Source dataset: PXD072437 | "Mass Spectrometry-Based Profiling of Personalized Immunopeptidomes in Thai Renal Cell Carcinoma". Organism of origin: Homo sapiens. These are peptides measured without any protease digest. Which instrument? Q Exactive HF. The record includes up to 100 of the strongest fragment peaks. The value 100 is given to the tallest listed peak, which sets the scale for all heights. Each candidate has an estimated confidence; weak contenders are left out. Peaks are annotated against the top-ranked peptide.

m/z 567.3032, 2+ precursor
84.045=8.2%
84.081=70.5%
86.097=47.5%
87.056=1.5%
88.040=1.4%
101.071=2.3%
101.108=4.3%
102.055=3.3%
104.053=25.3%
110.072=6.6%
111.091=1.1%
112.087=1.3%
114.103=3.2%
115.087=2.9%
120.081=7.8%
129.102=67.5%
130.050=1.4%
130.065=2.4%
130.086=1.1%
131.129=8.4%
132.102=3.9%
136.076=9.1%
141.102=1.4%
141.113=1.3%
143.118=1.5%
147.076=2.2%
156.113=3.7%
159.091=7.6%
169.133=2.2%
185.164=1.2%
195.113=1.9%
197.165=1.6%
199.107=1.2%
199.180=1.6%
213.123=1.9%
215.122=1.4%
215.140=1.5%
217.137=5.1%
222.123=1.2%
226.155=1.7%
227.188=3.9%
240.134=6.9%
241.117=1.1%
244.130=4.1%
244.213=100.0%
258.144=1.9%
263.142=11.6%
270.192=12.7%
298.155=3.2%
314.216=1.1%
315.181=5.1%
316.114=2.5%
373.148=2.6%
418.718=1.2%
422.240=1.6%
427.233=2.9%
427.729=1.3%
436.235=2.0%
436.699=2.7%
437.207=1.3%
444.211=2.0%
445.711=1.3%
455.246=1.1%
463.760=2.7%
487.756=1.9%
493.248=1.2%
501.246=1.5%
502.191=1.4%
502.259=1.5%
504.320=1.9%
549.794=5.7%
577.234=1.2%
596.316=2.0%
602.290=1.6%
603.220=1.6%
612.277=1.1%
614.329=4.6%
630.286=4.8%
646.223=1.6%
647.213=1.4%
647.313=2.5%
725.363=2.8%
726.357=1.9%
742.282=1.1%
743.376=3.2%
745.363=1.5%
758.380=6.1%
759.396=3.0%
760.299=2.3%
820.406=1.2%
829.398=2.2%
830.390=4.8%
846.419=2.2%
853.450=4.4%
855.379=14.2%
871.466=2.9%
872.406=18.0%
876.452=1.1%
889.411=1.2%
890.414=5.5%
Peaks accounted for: 84.045: imm(E-H2O), 84.081: imm(K-NH3), 86.097: imm(L/I), 101.108: a1, 102.055: imm(E), 104.053: imm(M), 132.102: y1, 159.091: imm(W), 240.134: b2-H2O, 241.117: b2-NH3, 258.144: b2, 263.142: y2, 316.114: internal-EGE, 373.148: internal-GEW, 427.233: b7-H2O++, 436.235: b7++, 444.211: b4, 493.248: b8-NH3++, 501.246: internal-GEWK, 502.191: internal-EGEW, 504.320: y4, 602.290: a5, 612.277: b5-H2O, 630.286: b5, 758.380: b6, 853.450: b7-H2O, 871.466: b7
Candidate sequences:
#1 KEGEWKIML | 98%
Mods: none
Molecular formula: C52H84N12O14S
Theoretical neutral mass: 1132.5951 Da
Intensity explained: 38%
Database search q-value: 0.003
Taxon: Homo sapiens
Measured neutral mass: 1132.592 Da
Residues the ladder does not order: K1-E2, G3-E4